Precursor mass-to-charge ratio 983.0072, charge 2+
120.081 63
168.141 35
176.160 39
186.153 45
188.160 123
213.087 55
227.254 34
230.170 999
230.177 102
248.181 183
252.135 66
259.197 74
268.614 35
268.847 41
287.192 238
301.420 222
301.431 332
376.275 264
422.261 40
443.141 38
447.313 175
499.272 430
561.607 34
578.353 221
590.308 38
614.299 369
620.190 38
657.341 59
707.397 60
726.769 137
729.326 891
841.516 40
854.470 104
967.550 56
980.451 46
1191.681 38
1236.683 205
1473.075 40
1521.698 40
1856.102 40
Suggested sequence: (+229.16)-GPDDDPATLFEMAK(+229.16) (99%)
Chemical formula: C81[13C]8H139N17[15N]2O28S | Calculated monoisotopic mass: 1963.9967 Da | Precursor error: +1.6 ppm | Share of listed intensity explained: 70% | From protein: Sacsin (Sacs, Q9JLC8) | Position in protein: 1786-1799 | Species: Mus musculus | Precursor neutral mass: 1964.000 Da
Assignments: 120.08 imm. F | 213.09 int PD | 230.17 whole tag | 259.20 a1 | 287.19 b1 | 376.28 y1 | 443.14 int PDDD | 447.31 y2 | 499.27 b3 | 578.35 y3 | 614.30 b4 | 707.40 y4 | 729.33 b5 | 854.47 y5 | 967.55 y6 | 980.45 b8-H2O | 1236.68 y9

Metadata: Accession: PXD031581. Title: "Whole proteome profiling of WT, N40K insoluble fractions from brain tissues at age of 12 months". The sample was prepared from Mus musculus. Hippocampus extracted with RIPA; insoluble pellet in 8 M urea/2% SDS, in-gel digestion, TMT labeling, basic pH RP-HPLC into 80 fractions, 2.5 h C18 nanoLC gradient, Q Exactive HF data-dependent MS/MS. Recorded for this sample: run type: fraction series; material: hippocampus; time: 12 months of age; extract: RIPA-insoluble fraction (8 M urea, 2% SDS); tmt mix: wild type and N40K transgenic; fraction: 36. Proteolysis: trypsin. Mass spectrometer: Q Exactive HF. Fragmentation method: HCD.